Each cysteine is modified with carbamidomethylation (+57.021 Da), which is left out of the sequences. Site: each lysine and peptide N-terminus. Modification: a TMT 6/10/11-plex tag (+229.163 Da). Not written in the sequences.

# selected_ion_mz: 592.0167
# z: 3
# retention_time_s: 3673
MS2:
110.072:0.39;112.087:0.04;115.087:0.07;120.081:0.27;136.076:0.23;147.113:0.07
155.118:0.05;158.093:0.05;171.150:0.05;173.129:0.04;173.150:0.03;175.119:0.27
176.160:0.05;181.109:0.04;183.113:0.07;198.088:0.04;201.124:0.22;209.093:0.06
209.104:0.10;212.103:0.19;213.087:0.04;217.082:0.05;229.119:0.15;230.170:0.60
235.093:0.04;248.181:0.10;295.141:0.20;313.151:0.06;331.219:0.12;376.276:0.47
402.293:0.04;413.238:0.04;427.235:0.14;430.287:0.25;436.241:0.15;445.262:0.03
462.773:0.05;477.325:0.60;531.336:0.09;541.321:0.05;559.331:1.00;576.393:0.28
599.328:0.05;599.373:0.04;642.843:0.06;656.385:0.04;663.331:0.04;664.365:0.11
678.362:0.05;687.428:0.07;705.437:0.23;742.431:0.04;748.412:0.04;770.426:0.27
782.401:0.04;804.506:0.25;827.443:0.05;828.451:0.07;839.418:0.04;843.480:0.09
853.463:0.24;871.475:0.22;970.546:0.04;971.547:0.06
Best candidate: TVEPNTVVEVTK
Confidence: 0.99
Other possibilities: n/a
Monoisotopic mass: 1773.0290 Da
Mass error: -0.4 ppm
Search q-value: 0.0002
Protein's organism: Drosophila melanogaster
Ions assigned: y1 at 376.276, y2 at 477.325, y3 at 576.393, y4 at 705.437, y5 at 804.506, b1 at 331.219, b2 at 430.287, b3 at 559.331, b4 at 656.385, b5 at 770.426, b6 at 871.475, b7 at 970.546, y4-H2O at 687.428, y10-NH3++ at 664.365, b3-H2O at 541.321, b6-H2O at 853.463, a2 at 402.293, a3 at 531.336, a5 at 742.431, a6 at 843.480, internal TV-CO at 173.129, internal TV-H2O at 183.113, internal TV at 201.124, internal PN at 212.103, internal VE at 229.119, internal PNT-H2O at 295.141, internal PNT at 313.151, whole tag at 230.170

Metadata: The sample material stems from Drosophila melanogaster. Sample details: extract: iPOND streptavidin pull-down of EdU-labelled nascent chromatin; multiplexed conditions: EdU pulse and thymidine chase replicates. The sample was digested using trypsin. The fragments were produced by HCD.